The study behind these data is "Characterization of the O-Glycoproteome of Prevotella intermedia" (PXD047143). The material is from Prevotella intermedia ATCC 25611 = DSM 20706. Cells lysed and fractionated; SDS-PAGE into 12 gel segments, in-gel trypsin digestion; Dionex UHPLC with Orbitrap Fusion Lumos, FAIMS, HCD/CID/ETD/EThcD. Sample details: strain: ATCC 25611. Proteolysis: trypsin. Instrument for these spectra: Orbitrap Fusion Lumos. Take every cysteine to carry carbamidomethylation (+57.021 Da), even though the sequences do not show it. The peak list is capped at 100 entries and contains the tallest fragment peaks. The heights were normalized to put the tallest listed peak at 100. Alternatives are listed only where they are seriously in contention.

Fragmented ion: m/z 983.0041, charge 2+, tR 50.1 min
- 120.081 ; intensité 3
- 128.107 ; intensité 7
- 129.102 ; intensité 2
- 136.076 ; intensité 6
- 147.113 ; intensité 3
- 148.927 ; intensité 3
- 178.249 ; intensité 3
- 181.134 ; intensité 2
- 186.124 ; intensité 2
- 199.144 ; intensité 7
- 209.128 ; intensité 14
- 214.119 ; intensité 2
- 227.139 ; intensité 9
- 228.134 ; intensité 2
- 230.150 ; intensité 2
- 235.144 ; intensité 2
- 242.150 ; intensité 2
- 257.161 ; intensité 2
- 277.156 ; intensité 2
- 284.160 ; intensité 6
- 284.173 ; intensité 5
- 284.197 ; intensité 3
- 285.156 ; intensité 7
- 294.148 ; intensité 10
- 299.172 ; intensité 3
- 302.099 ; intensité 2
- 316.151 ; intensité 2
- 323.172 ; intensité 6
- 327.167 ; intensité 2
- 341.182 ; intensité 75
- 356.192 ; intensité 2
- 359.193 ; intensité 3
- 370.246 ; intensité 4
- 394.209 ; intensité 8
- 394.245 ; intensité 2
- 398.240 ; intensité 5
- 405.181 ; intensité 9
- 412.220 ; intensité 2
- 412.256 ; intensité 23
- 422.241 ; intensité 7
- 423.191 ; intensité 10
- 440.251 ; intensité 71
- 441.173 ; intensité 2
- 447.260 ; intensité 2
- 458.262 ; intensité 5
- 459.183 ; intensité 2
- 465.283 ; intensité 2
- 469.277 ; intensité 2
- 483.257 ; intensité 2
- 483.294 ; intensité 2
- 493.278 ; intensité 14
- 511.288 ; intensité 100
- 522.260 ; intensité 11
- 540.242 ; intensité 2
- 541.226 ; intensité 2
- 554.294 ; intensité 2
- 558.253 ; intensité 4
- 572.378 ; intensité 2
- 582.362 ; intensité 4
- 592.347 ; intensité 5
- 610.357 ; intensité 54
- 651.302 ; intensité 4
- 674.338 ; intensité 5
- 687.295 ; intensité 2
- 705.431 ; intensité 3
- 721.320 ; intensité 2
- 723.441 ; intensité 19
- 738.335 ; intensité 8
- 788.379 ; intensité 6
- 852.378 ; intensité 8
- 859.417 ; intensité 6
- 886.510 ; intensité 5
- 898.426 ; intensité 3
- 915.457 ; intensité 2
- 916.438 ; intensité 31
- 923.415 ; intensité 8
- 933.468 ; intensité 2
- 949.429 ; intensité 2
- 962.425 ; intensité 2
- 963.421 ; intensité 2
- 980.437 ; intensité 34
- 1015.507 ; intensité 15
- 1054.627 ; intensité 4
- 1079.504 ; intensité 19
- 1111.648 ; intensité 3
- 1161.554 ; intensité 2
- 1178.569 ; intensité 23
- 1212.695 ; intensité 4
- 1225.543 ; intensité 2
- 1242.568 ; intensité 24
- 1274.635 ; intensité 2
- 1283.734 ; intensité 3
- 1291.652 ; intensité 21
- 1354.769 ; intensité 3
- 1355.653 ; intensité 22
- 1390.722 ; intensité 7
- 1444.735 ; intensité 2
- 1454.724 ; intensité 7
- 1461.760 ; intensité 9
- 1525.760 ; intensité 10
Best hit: (ac)-LAGGVAVLYVGANSEVEM(ox)K
Est. probability: 90%
Cleavages seen: 17 of 18 | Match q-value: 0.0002 | Neutral mass: 1963.994 Da | Order not fixed by the main ion series: L1-A2
Fragment assignments: a_1 at 128.107 | y_1-18 at 129.102 | imm Y at 136.076 | y_1 at 147.113 | a_2 at 199.144 | b_2-18 at 209.128 | int GGV at 214.119 | b_2 at 227.139 | int GVA at 228.134 | y_2-64 at 230.150 | int LY at 277.156 | b_3 at 284.160 | int AVL at 284.197 | int AGGV at 285.156 | y_2 at 294.148 | int SEV at 316.151 | b_4-18 at 323.172 | b_4 at 341.182 | y_3-64 at 359.193 | y_3-18 at 405.181 | a_5 at 412.256 | b_5-18 at 422.241 | y_3 at 423.191 | b_5 at 440.251 | int AVLY at 447.260 | y_4-64 at 458.262 | a_6 at 483.294 | b_6-18 at 493.278 | b_6 at 511.288 | y_4 at 522.260 | a_7 at 582.362 | b_7-18 at 592.347 | b_7 at 610.357 | y_5 at 651.302 | y_6-64 at 674.338 | b_8-18 at 705.431 | b_8 at 723.441 | y_6 at 738.335 | y_7-64 at 788.379 | y_7 at 852.378 | y_8-64 at 859.417 | b_9 at 886.510 | y_9-64 at 916.438 | y_8 at 923.415 | y_9-18 at 962.425 | y_9-18+i at 963.421 | y_9 at 980.437 | y_10-64 at 1015.507 | y_10 at 1079.504 | y_11-64 at 1178.569 | y_11-17 at 1225.543 | y_11 at 1242.568 | y_12-64 at 1291.652 | y_12 at 1355.653 | y_13-64 at 1390.722 | y_13 at 1454.724 | y_14-64 at 1461.760 | y_14 at 1525.760